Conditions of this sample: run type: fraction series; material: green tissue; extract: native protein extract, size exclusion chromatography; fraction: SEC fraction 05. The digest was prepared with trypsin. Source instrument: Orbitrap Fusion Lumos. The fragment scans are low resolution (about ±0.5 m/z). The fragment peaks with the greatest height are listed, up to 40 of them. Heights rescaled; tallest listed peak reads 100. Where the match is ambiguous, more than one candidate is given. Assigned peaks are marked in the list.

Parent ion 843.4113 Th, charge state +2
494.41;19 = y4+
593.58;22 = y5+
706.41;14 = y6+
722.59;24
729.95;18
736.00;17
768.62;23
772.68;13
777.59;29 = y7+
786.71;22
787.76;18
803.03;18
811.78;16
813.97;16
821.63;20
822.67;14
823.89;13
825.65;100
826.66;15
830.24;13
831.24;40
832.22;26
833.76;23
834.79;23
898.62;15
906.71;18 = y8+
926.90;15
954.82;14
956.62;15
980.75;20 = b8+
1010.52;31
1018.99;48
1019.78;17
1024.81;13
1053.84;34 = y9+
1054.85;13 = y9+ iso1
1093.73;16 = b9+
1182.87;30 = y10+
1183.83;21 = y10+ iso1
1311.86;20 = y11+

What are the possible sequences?
- LNM[Oxidation]EEFEALVAEFK, 0.99

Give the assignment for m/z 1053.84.
The ion observed at m/z 1053.84 is y9+. It represents the last 9 residues (FEALVAEFK), charge 1+.

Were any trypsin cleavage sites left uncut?
No.

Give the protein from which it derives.
magnesium-protoporphyrin IX monomethyl ester (oxidative) cyclase (SELMODRAFT_267431, D8RHD5), residues 85 to 98.

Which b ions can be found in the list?
b8 and b9.